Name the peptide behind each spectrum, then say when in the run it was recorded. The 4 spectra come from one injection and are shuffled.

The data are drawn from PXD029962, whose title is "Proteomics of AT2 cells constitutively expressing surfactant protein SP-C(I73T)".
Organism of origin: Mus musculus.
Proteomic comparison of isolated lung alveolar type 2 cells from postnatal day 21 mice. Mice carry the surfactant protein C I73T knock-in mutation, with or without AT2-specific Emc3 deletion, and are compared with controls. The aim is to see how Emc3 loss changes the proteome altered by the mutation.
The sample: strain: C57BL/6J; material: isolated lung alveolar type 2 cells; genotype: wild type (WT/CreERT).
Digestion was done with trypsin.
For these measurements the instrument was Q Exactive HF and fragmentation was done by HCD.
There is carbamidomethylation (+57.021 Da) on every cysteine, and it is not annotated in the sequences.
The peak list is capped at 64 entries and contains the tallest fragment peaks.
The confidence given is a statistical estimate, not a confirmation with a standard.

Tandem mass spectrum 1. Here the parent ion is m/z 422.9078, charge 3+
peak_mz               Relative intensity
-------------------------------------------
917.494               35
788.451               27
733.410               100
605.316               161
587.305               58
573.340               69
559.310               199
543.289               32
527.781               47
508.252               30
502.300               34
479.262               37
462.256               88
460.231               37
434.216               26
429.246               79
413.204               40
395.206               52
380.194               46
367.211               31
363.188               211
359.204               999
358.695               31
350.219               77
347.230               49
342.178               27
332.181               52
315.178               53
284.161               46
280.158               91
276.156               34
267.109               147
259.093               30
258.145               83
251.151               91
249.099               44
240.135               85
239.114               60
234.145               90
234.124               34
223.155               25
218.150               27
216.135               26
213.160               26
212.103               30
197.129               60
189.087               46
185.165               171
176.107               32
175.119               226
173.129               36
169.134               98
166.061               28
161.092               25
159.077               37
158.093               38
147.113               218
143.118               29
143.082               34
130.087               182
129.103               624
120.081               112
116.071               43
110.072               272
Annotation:
y(1) +K 147.113
y(2) +E 276.156
y(3) +S 363.188
y(4) +V 462.256
y(5) +P 559.310
y(5)^2+ 280.158
y(7) +KT 788.451
y(8) +E 917.494
y(9)^2+ +H 527.781
b(2) +VL 213.160
b(3) +H 350.219
b(4) +E 479.262
b(4)^2+ 240.135
y(1)-H2O 129.103
y(1)-NH3 130.087
y(2)-H2O 258.145
a(2) 185.165
int. PVS 284.161
int. LHE 380.194
int. HEK 395.206
int. PVSE 413.204
imm H 110.072
Candidates:
1) VLHEKTPVSEK, 0.99
Retention time: 11.6 min

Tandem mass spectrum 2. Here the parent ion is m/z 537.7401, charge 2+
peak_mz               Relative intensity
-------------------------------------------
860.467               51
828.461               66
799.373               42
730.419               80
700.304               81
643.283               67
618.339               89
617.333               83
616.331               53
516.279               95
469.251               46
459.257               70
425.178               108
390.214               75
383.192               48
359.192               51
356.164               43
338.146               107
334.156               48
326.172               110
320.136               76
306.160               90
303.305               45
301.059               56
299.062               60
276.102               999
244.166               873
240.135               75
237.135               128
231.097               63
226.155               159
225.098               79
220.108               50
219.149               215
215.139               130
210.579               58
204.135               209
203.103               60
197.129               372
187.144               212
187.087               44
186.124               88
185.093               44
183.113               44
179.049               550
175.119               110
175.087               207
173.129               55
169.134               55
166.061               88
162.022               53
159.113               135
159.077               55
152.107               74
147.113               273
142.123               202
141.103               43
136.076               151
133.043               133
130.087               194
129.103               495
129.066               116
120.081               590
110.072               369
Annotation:
y(1) +C 179.049
y(2) +P 276.102
b(3) +AEH 338.146
b(4) +S 425.178
b(6) +FA 643.283
b(7) +G 700.304
b(8) +V 799.373
b(3)-H2O 320.136
imm H 110.072
imm F 120.081
imm C(cam) 133.043
Candidates:
1) AEHSFAGVPC, 0.99
Retention time: 44.4 min

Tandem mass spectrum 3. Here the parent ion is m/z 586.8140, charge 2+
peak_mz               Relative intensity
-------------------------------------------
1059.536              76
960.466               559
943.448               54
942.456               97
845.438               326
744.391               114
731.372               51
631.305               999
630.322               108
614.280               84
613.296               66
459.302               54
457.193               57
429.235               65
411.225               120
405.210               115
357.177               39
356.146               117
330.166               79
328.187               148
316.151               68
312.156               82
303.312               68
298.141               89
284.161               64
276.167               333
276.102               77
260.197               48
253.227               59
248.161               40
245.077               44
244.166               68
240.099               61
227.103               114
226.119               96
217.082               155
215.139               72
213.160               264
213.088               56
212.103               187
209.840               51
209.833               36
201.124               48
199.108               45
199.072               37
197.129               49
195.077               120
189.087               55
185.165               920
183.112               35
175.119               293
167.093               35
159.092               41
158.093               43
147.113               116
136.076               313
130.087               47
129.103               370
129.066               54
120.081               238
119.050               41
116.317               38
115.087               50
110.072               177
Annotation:
y(1) +R 175.119
y(2) +T 276.167
y(3) +E 405.210
y(5) +PQ[+0.9840] 631.305
y(6) +L 744.391
y(7) +T 845.438
y(8) +D 960.466
y(9) +V 1059.536
b(2) +LV 213.160
b(3) +D 328.187
b(4) +T 429.235
y(1)-NH3 158.093
y(5)-H2O 613.296
y(5)-NH3 614.280
y(8)-H2O 942.456
b(4)-H2O 411.225
a(2) 185.165
int. DT-CO 189.087
int. TL-H2O 197.129
int. DT-H2O 199.072
int. PQ[+0.9840]-CO 199.108
int. TL 215.139
int. DT 217.082
int. PQ[+0.9840] 227.103
int. VDT-H2O 298.141
int. DTL-H2O 312.156
int. VDT 316.151
int. DTL 330.166
int. PQ[+0.9840]E 356.146
int. PQ[+0.9840]ET 457.193
Candidates:
1) LVDTLPQ[+0.9840]ETR, 0.95
Retention time: 47.6 min

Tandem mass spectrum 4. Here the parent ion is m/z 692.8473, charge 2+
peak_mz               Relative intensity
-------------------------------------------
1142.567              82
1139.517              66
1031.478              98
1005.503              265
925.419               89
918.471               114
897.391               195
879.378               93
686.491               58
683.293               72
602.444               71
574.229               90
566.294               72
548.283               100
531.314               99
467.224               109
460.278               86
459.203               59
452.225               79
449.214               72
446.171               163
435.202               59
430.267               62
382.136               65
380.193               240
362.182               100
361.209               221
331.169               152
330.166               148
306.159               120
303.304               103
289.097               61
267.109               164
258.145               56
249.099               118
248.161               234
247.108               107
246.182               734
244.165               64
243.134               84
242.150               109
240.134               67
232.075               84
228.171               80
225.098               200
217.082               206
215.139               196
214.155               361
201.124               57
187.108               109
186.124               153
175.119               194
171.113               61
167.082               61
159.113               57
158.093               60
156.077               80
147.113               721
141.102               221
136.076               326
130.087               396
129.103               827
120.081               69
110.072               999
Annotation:
y(1) +K 147.113
y(2) +V 246.182
y(3) +D 361.209
y(4) +V 460.278
y(5) +A 531.314
y(8) +VQC 918.471
y(9) +S 1005.503
y(10) +H 1142.567
b(2) +LE 243.134
b(3) +H 380.193
b(4) +S 467.224
b(5) +V 566.294
b(8) +QCA 925.419
b(10) +VD 1139.517
y(1)-H2O 129.103
y(1)-NH3 130.087
y(2)-H2O 228.171
b(3)-H2O 362.182
b(4)-H2O 449.214
b(5)-H2O 548.283
a(2) 215.139
int. SV-CO 159.113
int. AV 171.113
int. SV 187.108
int. HS 225.098
int. CA 232.075
int. EH-H2O 249.099
int. EH 267.109
int. QC 289.097
int. CAVD 446.171
int. HSVQ 452.225
int. VQCA 459.203
imm H 110.072
Candidates:
1) LEHSVQCAVDVK, 0.99
Retention time: 55.9 min